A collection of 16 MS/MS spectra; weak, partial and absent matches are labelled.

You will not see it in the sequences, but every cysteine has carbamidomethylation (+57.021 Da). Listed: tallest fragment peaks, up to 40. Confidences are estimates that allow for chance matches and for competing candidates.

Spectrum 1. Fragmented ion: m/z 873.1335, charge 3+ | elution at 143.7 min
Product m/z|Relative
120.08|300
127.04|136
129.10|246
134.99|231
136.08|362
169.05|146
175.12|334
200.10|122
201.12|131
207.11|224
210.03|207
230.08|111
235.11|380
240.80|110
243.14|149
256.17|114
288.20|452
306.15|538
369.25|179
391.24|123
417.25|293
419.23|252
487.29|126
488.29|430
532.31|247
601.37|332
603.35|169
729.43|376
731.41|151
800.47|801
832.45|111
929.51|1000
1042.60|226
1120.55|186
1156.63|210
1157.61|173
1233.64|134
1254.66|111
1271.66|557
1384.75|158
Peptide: YTALLTQIQSLIDNLEAQLAEIR with an M+1 precursor, 0.35; alternatively YTALLTQIQ[+0.9840]SLIDNLEAQLAEIR, 0.25; alternatively YTALLTQ[+0.9840]IQSLIDNLEAQLAEIR, 0.25
Neutral mass: 2616.379 Da (M+1 peak)
Ions assigned for the first candidate:
mz,ion
136.08,immonium Y
175.12,y1
200.10,internal-AQ
201.12,internal-SL
230.08,internal-DN
243.14,internal-LE
288.20,y2
417.25,y3
488.29,y4
601.37,y5
729.43,y6
800.47,y7
929.51,y8
1042.60,y9
1156.63,y10
1254.66,y11-17
1271.66,y11
1384.75,y12

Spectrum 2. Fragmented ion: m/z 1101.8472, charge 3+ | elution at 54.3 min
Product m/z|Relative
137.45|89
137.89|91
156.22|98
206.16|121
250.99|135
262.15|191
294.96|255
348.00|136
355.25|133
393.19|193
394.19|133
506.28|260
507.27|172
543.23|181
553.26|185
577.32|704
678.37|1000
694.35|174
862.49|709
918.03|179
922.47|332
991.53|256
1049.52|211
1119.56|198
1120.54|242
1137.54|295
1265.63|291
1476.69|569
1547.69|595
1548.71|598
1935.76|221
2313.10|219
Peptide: LHSQEVDLGSAQGDGLMAGN[+0.9840]DSEEALTALMSR, 0.80; alternatively LHSQEVDLGSAQ[+0.9840]GDGLMAGNDSEEALTALMSR, 0.05
Positional isomers that this scan does not fully resolve.
Neutral mass: 3302.520 Da
Ions assigned for the first candidate:
mz,ion
262.15,y2
393.19,y3
506.28,y4
577.32,y5
678.37,y6
694.35,b6
862.49,y8
922.47,b8
991.53,y9
1119.56,b11-18
1120.54,b11-17
1265.63,b12
1476.69,b15-18
1548.71,y15-17

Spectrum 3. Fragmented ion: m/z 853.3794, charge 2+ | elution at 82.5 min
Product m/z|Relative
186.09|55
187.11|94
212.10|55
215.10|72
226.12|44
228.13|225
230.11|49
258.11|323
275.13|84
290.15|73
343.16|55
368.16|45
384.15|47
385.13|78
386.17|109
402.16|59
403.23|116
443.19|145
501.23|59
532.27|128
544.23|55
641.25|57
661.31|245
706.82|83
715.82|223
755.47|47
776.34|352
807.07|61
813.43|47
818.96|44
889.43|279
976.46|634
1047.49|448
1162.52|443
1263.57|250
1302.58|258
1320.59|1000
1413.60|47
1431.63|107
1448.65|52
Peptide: [+43.0058]-DVQGTDASLDEELDR, 0.99
Calculated mass: 1704.7439 Da | Neutral mass: 1704.744 Da
Ions assigned:
mz,ion
186.09,internal-QG
228.13,internal-VQ
230.11,a2
258.11,b2
290.15,y2
368.16,b3-18
386.17,b3
402.16,internal-QGTD
403.23,y3
443.19,b4
532.27,y4
544.23,b5
641.25,b6-18
661.31,y5
715.82,y13-18^2+
776.34,y6
889.43,y7
976.46,y8
1047.49,y9
1162.52,y10
1263.57,y11
1302.58,y12-18
1320.59,y12
1431.63,y13-17
1448.65,y13

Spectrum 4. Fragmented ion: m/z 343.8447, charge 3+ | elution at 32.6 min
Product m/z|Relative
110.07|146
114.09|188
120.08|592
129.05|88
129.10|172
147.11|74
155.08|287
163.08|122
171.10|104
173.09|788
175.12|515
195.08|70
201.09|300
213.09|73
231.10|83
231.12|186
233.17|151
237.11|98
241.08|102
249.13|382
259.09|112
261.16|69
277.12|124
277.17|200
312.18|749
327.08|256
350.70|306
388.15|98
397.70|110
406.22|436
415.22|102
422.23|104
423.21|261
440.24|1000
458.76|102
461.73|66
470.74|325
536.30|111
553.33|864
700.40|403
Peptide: AQ[+0.9840]EFLQHR, 0.99
Calculated mass: 1028.5039 Da | Neutral mass: 1028.512 Da
Ions assigned:
mz,ion
110.07,immonium H
120.08,immonium F
173.09,a2
175.12,y1
201.09,b2
233.17,internal-FL-28
249.13,internal-EF-28
261.16,internal-FL
277.12,internal-EF
277.17,y4^2+
312.18,y2
350.70,y5^2+
406.22,y6-18^2+
415.22,y6^2+
422.23,y3-18
423.21,y3-17
440.24,y3
470.74,y7-18^2+
536.30,y4-17
553.33,y4
700.40,y5

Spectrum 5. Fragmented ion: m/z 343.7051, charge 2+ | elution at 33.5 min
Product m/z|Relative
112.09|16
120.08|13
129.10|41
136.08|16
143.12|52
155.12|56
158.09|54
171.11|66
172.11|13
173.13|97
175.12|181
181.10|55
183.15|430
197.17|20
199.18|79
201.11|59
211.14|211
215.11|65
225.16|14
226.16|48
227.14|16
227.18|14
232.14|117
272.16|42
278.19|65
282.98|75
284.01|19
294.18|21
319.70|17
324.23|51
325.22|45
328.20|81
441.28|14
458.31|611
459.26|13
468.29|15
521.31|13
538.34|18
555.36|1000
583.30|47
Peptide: MPIIGR, 0.95
Calculated mass: 685.3945 Da | Neutral mass: 685.396 Da
Ions assigned:
mz,ion
112.09,immonium R-17
143.12,internal-IG-28
158.09,y1-17
171.11,internal-IG
175.12,y1
183.15,internal-PI-28
199.18,internal-II-28
201.11,a2
211.14,internal-PI
215.11,y2-17
227.18,internal-II
232.14,y2
278.19,y5^2+
324.23,internal-PII
328.20,y3-17
441.28,y4-17
458.31,y4
555.36,y5

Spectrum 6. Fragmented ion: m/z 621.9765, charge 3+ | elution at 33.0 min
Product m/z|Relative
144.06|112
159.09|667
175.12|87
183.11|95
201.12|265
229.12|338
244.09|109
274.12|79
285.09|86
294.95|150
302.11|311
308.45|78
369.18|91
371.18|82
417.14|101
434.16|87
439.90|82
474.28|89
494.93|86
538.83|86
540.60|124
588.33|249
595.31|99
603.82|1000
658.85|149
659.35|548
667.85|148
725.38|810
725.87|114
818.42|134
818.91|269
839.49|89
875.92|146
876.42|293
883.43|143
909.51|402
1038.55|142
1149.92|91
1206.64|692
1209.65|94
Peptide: IN[+0.9840]WDQPAEAIHNWIR, 0.98
Calculated mass: 1862.9064 Da | Neutral mass: 1862.908 Da
Ions assigned:
mz,ion
159.09,immonium W
175.12,y1
201.12,a2
229.12,b2
244.09,internal-DQ
274.12,internal-N[+0.9840]W-28
302.11,internal-N[+0.9840]W
369.18,internal-PAEA
417.14,internal-N[+0.9840]WD
474.28,y3
588.33,y4
595.31,y10-17^2+
603.82,y10^2+
658.85,y11-18^2+
659.35,y11-17^2+
667.85,y11^2+
725.38,y5
875.92,y14^2+
909.51,y7
1038.55,y8
1206.64,y10

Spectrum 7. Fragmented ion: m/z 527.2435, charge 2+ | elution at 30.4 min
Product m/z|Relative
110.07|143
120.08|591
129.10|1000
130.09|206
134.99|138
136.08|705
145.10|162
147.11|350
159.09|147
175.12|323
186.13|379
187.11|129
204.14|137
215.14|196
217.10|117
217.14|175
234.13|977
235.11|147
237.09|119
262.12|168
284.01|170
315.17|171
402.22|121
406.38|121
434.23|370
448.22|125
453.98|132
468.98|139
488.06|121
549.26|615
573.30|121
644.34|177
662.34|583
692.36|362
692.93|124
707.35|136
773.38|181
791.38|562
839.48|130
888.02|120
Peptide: N[+0.9840]FEIDTEGK, 0.90; alternatively NFEIDTEGK with an M+1 precursor, 0.10
A deamidated peptide is hard to tell from a heavier isotope of the unmodified one.
Calculated mass: 1052.4662 Da | Neutral mass: 1052.472 Da
Ions assigned for the first candidate:
mz,ion
120.08,immonium F
129.10,y1-18
130.09,y1-17
147.11,y1
186.13,y2-18
187.11,y2-17
204.14,y2
235.11,a2
315.17,y3-18
434.23,y4
549.26,y5
644.34,y6-18
662.34,y6
773.38,y7-18
791.38,y7

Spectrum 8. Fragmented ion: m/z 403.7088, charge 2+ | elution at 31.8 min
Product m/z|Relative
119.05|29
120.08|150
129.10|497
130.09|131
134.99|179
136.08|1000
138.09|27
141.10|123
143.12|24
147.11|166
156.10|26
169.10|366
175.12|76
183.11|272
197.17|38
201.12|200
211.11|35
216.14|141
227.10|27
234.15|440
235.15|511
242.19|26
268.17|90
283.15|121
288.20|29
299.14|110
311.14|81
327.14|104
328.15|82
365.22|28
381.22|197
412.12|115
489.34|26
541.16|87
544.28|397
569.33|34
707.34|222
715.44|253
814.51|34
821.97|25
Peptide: VYYFSK, 0.99
Calculated mass: 805.4010 Da | Neutral mass: 805.403 Da
Ions assigned:
mz,ion
120.08,immonium F
129.10,y1-18
130.09,y1-17
136.08,immonium Y
147.11,y1
216.14,y2-18
234.15,y2
235.15,a2
283.15,internal-YF-28
299.14,internal-YY-28
311.14,internal-YF
327.14,internal-YY
381.22,y3
544.28,y4
707.34,y5

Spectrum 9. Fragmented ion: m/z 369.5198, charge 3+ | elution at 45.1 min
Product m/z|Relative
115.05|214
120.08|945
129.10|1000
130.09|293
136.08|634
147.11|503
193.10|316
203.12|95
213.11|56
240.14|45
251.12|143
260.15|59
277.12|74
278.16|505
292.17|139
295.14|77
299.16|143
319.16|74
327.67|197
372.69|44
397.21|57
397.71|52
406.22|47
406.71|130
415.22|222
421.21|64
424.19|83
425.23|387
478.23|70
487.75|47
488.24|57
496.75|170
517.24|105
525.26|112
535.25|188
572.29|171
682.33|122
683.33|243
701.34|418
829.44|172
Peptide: GGYKEFFMK, 0.99
Calculated mass: 1105.5267 Da | Neutral mass: 1105.538 Da
Ions assigned:
mz,ion
115.05,b2
120.08,immonium F
129.10,y1-18
130.09,y1-17
136.08,immonium Y
147.11,y1
213.11,y3^2+
260.15,y2-18
277.12,internal-EF
278.16,y2
292.17,internal-YK
295.14,internal-FF
406.71,y6-17^2+
415.22,y6^2+
421.21,internal-YKE
424.19,internal-EFF
425.23,y3
478.23,internal-GYKE
487.75,y7-18^2+
488.24,y7-17^2+
496.75,y7^2+
517.24,b5-18
525.26,y8^2+
535.25,b5
572.29,y4
682.33,b6
683.33,y5-18
701.34,y5
829.44,y6

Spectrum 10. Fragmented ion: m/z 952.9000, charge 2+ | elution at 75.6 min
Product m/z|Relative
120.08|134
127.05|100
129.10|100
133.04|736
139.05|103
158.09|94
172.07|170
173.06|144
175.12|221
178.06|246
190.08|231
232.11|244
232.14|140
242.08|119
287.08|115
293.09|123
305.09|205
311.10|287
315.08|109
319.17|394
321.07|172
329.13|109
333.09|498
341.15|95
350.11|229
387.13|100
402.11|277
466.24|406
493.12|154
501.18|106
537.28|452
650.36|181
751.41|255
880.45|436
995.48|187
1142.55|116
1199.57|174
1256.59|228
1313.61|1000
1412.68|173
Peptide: N[+0.9840]GCCVGGGFDETLAFSGR, 0.99
Calculated mass: 1903.7829 Da | Neutral mass: 1903.785 Da
Ions assigned:
mz,ion
120.08,immonium F
133.04,immonium C(cam)
158.09,y1-17
172.07,internal-GGG
173.06,b2
175.12,y1
232.14,y2
305.09,a3
315.08,b3-18
319.17,y3
321.07,internal-CC
333.09,b3
466.24,y4
493.12,b4
537.28,y5
650.36,y6
751.41,y7
880.45,y8
995.48,y9
1142.55,y10
1199.57,y11
1256.59,y12
1313.61,y13
1412.68,y14

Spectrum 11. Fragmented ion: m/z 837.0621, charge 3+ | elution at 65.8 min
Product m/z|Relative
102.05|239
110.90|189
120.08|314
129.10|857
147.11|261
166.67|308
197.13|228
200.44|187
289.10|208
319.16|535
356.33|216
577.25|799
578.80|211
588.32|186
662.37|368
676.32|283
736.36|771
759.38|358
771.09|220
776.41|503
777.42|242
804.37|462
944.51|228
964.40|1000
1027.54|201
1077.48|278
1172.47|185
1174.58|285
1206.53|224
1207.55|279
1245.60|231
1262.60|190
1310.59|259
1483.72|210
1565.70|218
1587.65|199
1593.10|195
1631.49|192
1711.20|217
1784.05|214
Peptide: [+43.0058]-KFPVFNPATEEELCQVEEGDK, 0.99
Calculated mass: 2508.1479 Da | Neutral mass: 2508.164 Da
Ions assigned:
mz,ion
102.05,immonium E
120.08,immonium F
129.10,y1-18
147.11,y1
197.13,internal-PV
289.10,internal-CQ
319.16,y3
577.25,y5
578.80,b10-18^2+
662.37,b5
676.32,y6
759.38,b6-17
776.41,b6
804.37,y7
964.40,y8
1027.54,b9-18
1077.48,y9
1174.58,b10
1206.53,y10
1207.55,y10 isotope

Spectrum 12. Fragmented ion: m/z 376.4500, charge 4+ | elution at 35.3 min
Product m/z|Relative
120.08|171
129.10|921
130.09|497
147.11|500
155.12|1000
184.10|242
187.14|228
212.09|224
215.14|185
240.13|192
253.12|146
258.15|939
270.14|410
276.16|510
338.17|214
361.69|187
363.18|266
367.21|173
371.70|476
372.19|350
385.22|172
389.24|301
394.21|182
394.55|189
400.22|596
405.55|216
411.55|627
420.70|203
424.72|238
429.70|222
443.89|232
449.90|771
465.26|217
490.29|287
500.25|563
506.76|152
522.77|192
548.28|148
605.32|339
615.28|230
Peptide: [+42.0106]-LDLRDDKDTIEK, 0.99
Calculated mass: 1501.7624 Da | Neutral mass: 1501.771 Da
Ions assigned:
mz,ion
129.10,y1-18
130.09,y1-17
147.11,y1
187.14,internal-TI-28
215.14,internal-TI
253.12,b2-18
258.15,y2-18
276.16,y2
367.21,y6^2+
372.19,b9^3+
385.22,internal-DLR
389.24,y3
411.55,y10^3+
424.72,y7^2+
449.90,y11^3+
490.29,y4
500.25,internal-DLRD
605.32,y5

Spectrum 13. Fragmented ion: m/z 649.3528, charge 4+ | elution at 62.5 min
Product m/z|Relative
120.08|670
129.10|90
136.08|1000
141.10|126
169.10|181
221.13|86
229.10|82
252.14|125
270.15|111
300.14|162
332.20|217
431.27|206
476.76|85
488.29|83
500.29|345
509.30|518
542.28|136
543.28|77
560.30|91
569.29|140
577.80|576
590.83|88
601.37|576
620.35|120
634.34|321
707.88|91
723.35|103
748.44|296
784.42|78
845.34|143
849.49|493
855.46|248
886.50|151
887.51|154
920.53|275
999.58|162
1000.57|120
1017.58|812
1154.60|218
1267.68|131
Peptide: LGDEKLQAPMALFYPATFGIVGQK, 0.99
Calculated mass: 2593.3614 Da | Neutral mass: 2593.382 Da
Ions assigned:
mz,ion
120.08,immonium F
129.10,y1-18
136.08,immonium Y
141.10,internal-AP-28
169.10,internal-AP
229.10,internal-PM
252.14,internal-PAT-18
270.15,internal-PAT
300.14,internal-APM
332.20,y3
431.27,y4
476.76,b9^2+
500.29,y10-18^2+
509.30,y10^2+
542.28,b10^2+
543.28,b5
560.30,internal-PMALF
569.29,b11-17^2+
577.80,b11^2+
590.83,y11^2+
601.37,y6
634.34,b12^2+
707.88,b13^2+
748.44,y7
784.42,b7
849.49,y8
855.46,b8
920.53,y9
999.58,y10-18
1017.58,y10
1154.60,b11
1267.68,b12

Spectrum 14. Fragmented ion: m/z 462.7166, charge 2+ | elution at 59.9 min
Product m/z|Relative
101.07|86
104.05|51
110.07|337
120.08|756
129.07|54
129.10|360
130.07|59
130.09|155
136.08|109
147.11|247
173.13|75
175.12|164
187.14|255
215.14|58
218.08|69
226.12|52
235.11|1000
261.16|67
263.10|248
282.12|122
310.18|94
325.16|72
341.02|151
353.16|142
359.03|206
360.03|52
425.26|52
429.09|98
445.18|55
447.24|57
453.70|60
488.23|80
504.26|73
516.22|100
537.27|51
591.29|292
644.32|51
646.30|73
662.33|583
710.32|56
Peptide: N[+0.9840]FASGHYK, 0.99
Calculated mass: 923.4137 Da | Neutral mass: 923.419 Da
Ions assigned:
mz,ion
110.07,immonium H
120.08,immonium F
129.10,y1-18
130.09,y1-17
136.08,immonium Y
147.11,y1
235.11,a2
263.10,b2
282.12,internal-SGH
310.18,y2
353.16,internal-ASGH
447.24,y3
504.26,y4
591.29,y5
644.32,y6-18
662.33,y6

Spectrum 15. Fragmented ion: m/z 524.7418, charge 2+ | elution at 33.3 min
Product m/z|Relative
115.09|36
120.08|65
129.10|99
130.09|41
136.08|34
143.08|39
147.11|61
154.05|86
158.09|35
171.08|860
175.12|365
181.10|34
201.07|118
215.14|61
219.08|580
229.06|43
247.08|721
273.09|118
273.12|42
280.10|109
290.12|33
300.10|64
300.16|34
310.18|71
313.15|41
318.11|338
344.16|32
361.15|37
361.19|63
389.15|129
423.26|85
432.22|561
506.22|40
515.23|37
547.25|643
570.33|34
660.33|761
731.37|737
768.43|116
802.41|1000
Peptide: N[+0.9840]MAALDAADR, 0.99
Calculated mass: 1047.4655 Da | Neutral mass: 1047.469 Da
Ions assigned:
mz,ion
115.09,internal-AA-28
143.08,internal-AA
158.09,y1-17
175.12,y1
219.08,a2
229.06,b2-18
247.08,b2
273.12,y2-17
290.12,a3
300.10,b3-18
300.16,internal-ALD
318.11,b3
344.16,y3-17
389.15,b4
432.22,y4
547.25,y5
660.33,y6
731.37,y7
802.41,y8

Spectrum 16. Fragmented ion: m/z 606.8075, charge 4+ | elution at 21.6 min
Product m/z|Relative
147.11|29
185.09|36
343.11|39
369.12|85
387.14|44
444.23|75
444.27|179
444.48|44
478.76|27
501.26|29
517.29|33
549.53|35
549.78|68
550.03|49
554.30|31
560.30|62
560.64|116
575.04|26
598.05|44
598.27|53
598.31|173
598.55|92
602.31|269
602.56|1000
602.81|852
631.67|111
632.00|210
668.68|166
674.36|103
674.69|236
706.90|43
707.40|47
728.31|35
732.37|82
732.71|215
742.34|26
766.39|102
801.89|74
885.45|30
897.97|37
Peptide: [+43.0058]-QTMQVDEHARPQTTLEQLQK, 0.90
Calculated mass: 2423.1863 Da | Neutral mass: 2423.201 Da
Ions assigned:
mz,ion
147.11,y1
387.14,b3-17
517.29,y13^3+
560.30,y14^3+
560.64,y14^3+ isotope
602.31,precursor-18^4+
602.56,precursor-17^4+
602.81,precursor-17^4+ isotope
631.67,y16^3+
632.00,y16^3+ isotope
674.36,y17^3+
674.69,y17^3+ isotope
706.90,y12^2+
707.40,y12^2+ isotope
728.31,b6-18

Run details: The biological material was derived from Homo sapiens. Proteolytic enzyme: trypsin. Ion dissociation was performed by HCD.